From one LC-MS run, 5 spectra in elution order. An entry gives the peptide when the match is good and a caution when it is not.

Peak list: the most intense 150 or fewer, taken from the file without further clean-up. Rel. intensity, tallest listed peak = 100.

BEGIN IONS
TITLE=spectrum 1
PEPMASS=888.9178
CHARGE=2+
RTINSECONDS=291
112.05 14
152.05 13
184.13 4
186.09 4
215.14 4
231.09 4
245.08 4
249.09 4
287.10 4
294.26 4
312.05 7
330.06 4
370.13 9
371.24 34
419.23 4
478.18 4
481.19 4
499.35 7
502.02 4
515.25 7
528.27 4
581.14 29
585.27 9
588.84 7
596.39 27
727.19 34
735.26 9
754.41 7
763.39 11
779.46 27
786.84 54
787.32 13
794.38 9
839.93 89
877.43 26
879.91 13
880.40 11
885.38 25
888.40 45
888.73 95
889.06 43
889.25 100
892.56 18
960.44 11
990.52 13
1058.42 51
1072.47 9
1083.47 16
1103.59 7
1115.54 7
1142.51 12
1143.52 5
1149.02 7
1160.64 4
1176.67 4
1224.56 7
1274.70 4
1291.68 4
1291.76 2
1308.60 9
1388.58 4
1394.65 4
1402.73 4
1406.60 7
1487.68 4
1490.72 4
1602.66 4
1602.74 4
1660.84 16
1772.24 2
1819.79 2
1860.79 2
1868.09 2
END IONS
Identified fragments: {"371.24": "y3", "499.35": "y4", "596.39": "y5", "763.39": "y6", "877.43": "y7", "990.52": "y8", "1103.59": "y9", "1160.64": "y10", "787.32": "b8", "1406.60": "b13", "1602.74": "b15", "779.46": "y7-H3PO4", "1176.67": "y11-H3PO4", "588.84": "y11-H3PO4(2+)", "754.41": "y14-H3PO4(2+)", "794.38": "y14-H2O(2+)", "370.13": "b4-H2O", "1083.47": "b11-H3PO4", "1308.60": "b13-H3PO4", "1388.58": "b13-H2O", "839.93": "p-H3PO4(2+)", "879.91": "p-H2O(2+)", "880.40": "p-NH3(2+)", "287.10": "internal-DNG"}
Assignment: GNSEDNGLINS(+79.97)PKPVR
Conf.: very high, 99%
Alternatives: n/a
Modified residues: phosphorylation on S11; Mass error: +0.4 ppm; Residues the ladder does not order: G1-N6, P14-V15

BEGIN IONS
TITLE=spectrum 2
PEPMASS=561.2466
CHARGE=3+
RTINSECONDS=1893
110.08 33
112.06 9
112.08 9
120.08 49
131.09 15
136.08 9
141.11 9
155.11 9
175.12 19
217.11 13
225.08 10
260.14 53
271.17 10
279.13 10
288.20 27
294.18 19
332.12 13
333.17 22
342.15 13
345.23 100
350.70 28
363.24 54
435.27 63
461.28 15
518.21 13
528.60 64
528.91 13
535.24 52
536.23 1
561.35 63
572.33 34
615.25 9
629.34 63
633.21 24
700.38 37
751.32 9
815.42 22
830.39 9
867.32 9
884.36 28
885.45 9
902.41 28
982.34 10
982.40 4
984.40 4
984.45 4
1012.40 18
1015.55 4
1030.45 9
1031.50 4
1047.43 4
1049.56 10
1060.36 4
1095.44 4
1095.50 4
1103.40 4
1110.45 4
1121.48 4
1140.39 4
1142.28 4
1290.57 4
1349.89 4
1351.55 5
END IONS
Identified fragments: {"175.12": "y1", "288.20": "y2", "435.27": "y3", "572.33": "y4", "629.34": "y5", "700.38": "y6", "350.70": "y6(2+)", "815.42": "y7", "633.21": "b5", "867.32": "b7", "982.34": "b8", "271.17": "y2-NH3", "1031.50": "y9-H2O", "1290.57": "y12-H3PO4", "535.24": "b5-H3PO4", "884.36": "b8-H3PO4", "528.60": "p-H3PO4(3+)", "120.08": "Imm-F", "536.23": "b5-H3PO4 13C"}
Assignment: RHS(+79.97)GDFSDAGHFLR
Conf.: very high, 98%
Alternatives: n/a
Modified residues: phosphorylation on S3; Mass error: +1.3 ppm; Protein: FCS-Like Zinc finger 6 (FLZ6, Q9SGZ8); Residues the ladder does not order: R1-D5, F6-S7

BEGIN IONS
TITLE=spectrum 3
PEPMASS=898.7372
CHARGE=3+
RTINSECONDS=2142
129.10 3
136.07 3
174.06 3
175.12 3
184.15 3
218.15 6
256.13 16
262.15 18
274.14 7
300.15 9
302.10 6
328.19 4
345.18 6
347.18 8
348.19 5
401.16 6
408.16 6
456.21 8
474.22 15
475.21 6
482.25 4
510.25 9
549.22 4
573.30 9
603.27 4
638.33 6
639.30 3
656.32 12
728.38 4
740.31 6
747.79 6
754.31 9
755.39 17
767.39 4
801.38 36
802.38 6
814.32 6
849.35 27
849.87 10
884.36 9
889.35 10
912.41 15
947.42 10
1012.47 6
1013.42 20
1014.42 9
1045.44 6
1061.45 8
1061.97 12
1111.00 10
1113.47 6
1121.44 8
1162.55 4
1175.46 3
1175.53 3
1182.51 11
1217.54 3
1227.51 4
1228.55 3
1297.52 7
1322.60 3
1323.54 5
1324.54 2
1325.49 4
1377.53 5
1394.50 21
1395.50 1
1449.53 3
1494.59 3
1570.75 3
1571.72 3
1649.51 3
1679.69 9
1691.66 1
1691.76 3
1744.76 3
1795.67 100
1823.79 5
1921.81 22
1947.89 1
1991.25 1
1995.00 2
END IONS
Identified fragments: {"175.12": "y1", "262.15": "y2", "603.27": "y5", "801.38": "y7", "1045.44": "y9", "1182.51": "y10", "1570.75": "y13", "1921.81": "y16", "1061.45": "y18(2+)", "1175.53": "y20(2+)", "274.14": "b3", "345.18": "b4", "474.22": "b5", "947.42": "b17(2+)", "1111.00": "b20(2+)", "1823.79": "y16-H3PO4", "912.41": "y16-H3PO4(2+)", "1012.47": "y18-H3PO4(2+)", "256.13": "b3-H2O", "456.21": "b5-H2O", "656.32": "b7-H2O", "755.39": "b8-H2O", "300.15": "internal-VAE", "802.38": "y7 13C"}
Assignment: SSVAEVTVPSS(+79.97)PYKHEDPTEPDSR
Conf.: moderate, 75%
Alternatives: SSVAEVTVPS(+79.97)SPYKHEDPTEPDSR, very low, 20%
These differ only in where the modification sits.

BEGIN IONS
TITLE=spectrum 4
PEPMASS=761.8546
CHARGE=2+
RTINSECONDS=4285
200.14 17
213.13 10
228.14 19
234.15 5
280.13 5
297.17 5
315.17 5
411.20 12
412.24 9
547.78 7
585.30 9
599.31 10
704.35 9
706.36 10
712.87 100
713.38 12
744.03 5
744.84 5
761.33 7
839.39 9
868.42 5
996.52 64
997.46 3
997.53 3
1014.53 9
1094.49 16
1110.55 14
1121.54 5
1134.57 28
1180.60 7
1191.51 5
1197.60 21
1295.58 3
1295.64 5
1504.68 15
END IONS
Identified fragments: {"234.15": "y2", "839.39": "y7", "997.46": "y9", "1295.58": "y12", "228.14": "b2", "315.17": "b3", "585.30": "y6-H3PO4", "996.52": "y10-H3PO4", "1191.51": "y11-NH3", "1197.60": "y12-H3PO4", "599.31": "y12-H3PO4(2+)", "411.20": "b4-H2O", "1134.57": "b11-H3PO4", "200.14": "a2", "712.87": "p-H3PO4(2+)", "997.53": "y10-H3PO4 13C"}
Assignment: NLSNPSARPNT(+79.97)GSK
Conf.: moderate, 70%
Alternatives: NLSNPSARPNTGS(+79.97)K, very low, 25%
These differ only in where the modification sits.

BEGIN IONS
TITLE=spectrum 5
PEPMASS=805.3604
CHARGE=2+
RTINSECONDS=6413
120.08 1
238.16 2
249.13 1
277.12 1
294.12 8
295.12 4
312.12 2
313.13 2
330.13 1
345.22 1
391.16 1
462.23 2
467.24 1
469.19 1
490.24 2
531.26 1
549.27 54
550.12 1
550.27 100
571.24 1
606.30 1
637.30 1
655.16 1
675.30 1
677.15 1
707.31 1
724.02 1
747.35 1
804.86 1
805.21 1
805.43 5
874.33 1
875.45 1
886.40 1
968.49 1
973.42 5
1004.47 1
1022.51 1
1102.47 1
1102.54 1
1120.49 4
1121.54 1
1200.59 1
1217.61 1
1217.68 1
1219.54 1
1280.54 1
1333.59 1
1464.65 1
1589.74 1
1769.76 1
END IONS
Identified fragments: {"886.40": "y8", "973.42": "y9", "1120.49": "y10", "1333.59": "y12", "277.12": "b2", "391.16": "b3", "637.30": "b5", "875.45": "y9-H3PO4", "1022.51": "y10-H3PO4", "1102.47": "y10-H2O", "707.31": "b6-NH3", "120.08": "Imm-F"}
Assignment: FENVFSSISSS(+79.97)PTK
Conf.: low, 45%
Alternatives: FENVFSSISS(+79.97)SPTK, very low, 10%; FENVFSSIS(+79.97)SSPTK, very low, 10%; FENVFSS(+79.97)ISSSPTK, very low, 10%
These differ only in where the modification sits.

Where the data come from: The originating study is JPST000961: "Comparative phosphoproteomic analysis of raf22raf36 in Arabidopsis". The sample analysed here came from Arabidopsis thaliana. Enzyme: trypsin. The data come from TripleTOF 5600.